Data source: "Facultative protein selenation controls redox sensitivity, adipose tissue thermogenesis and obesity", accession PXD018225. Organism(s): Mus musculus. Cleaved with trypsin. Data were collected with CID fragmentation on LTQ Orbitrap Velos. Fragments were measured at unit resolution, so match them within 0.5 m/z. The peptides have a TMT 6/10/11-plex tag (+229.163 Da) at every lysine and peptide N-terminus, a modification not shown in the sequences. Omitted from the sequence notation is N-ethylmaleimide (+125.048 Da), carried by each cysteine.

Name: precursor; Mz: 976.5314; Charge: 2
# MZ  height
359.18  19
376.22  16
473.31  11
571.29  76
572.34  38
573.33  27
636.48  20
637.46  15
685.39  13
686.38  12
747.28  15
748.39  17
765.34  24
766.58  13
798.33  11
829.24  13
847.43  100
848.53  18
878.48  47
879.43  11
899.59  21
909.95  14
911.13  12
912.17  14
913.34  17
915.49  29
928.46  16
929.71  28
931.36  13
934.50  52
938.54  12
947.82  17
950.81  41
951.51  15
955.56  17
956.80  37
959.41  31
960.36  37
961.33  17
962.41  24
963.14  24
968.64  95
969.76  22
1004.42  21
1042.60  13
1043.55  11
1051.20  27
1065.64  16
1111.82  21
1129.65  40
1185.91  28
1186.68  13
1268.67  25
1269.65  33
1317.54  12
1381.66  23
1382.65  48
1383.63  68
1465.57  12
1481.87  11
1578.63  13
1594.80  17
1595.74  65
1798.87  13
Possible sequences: {"EPDNPEYLEFLK": "very likely, 90%"}
Modifications: only the fixed ones
Calculated monoisotopic mass: 1951.0344 Da
Intensity explained: 18%
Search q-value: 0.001
Order taken from the database: P2-D3, P5-Y7, L8-E9, F10-L11
Identified fragments: 571.29: b3, 878.48: y5, 572.34: b3 iso1, 765.34: y4 or b5-NH3, 1381.66: y9, 636.48: y3, 359.18: b1, 748.39: y4-NH3, 376.22: y1, 685.39: b4, 879.43: y5 iso1